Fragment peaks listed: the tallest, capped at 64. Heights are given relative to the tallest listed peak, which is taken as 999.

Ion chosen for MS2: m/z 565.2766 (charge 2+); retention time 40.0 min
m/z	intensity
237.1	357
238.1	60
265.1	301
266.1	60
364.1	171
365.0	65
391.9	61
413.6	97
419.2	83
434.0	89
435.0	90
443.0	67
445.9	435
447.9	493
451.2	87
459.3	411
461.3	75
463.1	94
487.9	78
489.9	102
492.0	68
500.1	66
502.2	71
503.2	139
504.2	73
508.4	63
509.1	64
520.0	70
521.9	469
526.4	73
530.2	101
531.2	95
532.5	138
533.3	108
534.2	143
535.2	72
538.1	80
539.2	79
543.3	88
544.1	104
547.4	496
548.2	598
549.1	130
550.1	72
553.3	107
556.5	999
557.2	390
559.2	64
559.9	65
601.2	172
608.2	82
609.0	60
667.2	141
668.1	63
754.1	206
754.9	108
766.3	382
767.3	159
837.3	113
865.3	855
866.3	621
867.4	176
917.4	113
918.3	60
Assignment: TYVVM(+31.99)EEVK (prob. 90%)
Precursor mass error: +1.2 ppm
Intensity explained: 34%
Bonds covered: 3 of 8
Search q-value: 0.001
Residues the ladder does not order: T1-Y2, M5-K9
Peak annotations:
237.1 a2
265.1 b2
364.1 b3
463.1 b4
556.5 precursor-H2O++
557.2 precursor-NH3++
608.2 b5-H2O
667.2 y5
668.1 y5 iso1
766.3 y6
767.3 y6 iso1
865.3 y7

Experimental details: Material from Escherichia coli was analysed. The sample: method: C18 nanoLC, Orbitrap Fusion Lumos, positive mode, DDA CID. Digest: trypsin. Fragmentation was carried out by CID. Fragment tolerance: 0.5 m/z.